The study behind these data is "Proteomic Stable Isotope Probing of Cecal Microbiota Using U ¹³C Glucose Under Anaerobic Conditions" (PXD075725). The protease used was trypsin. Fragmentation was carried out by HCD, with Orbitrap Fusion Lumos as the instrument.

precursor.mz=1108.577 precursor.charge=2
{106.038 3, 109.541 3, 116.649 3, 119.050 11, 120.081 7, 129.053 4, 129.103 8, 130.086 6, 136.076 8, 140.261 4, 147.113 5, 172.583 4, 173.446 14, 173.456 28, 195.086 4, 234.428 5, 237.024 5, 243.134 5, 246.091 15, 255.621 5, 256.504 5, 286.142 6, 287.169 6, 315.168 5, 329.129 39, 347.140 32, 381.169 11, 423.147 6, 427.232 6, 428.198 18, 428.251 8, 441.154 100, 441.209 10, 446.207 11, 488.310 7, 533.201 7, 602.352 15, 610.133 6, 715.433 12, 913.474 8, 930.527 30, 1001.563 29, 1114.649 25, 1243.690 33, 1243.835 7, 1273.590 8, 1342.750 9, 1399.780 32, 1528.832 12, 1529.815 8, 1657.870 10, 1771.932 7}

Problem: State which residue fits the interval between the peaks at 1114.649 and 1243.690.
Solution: Difference 129.041, in line with glutamate (E) (residue mass 129.043).

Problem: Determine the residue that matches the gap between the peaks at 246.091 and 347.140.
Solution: Observed difference: 101.049. Matching residue: threonine (T). Residue mass: 101.048.

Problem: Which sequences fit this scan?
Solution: MNTVLEEGVELASQINDLLK
P(correct): 0.99
Not ruled out: -

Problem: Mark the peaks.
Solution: y1-H2O = 129.10, y1-NH3 = 130.09, y1 = 147.11, int LE = 243.13, b2 = 246.09, int EGV = 286.14, int NTV = 315.17, b3-H2O = 329.13, b3 = 347.14, b4-H2O = 428.20, int NTVL = 428.25, b4 = 446.21, y4 = 488.31, y5 = 602.35, y6 = 715.43, y8 = 930.53, y9 = 1001.56, y10 = 1114.65, y11 = 1243.69, y12 = 1342.75, y13 = 1399.78, y14 = 1528.83, y15 = 1657.87

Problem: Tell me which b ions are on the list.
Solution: b2, b3 and b4.